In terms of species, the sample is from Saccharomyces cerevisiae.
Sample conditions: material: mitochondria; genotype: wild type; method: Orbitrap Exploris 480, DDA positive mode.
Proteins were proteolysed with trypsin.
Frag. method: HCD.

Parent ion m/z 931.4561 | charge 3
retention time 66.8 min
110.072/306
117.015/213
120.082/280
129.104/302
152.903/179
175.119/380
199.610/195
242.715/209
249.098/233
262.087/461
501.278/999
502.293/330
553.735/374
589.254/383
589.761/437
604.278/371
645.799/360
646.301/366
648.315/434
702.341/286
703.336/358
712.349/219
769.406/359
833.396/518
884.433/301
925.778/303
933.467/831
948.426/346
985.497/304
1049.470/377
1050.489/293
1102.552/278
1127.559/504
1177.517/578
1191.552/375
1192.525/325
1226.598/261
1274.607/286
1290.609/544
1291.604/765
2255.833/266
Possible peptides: {"NM(ox)ITGAAQMDGAIIVVAATDGQM(ox)PQTR": "90%"}
Molecular formula: C114H194N34O41S3 | Calculated mass: 2791.3303 Da | Error: +5.8 ppm | Intensity explained: 46% | From protein: Elongation factor Tu, mitochondrial (TUF1, P02992) | Position in protein: 127-153 | Neutral mass: 2791.346 Da | Order not fixed by the main ion series: N1-M2, I3-A6, A7-A12, I13-V15, G21-Q22, P24-T26
Peak annotations: y1 = 175.119, b2 = 262.087, y4 = 501.278, b6 = 604.278, y12²⁺ = 645.799, y12²⁺+i = 646.301, y5 = 648.315, y7 = 833.396, precursor-NH3³⁺ = 925.778, y8 = 948.426, y9 = 1049.470, b12 = 1177.517, y11 = 1191.552, y12 = 1290.609, y12+i = 1291.604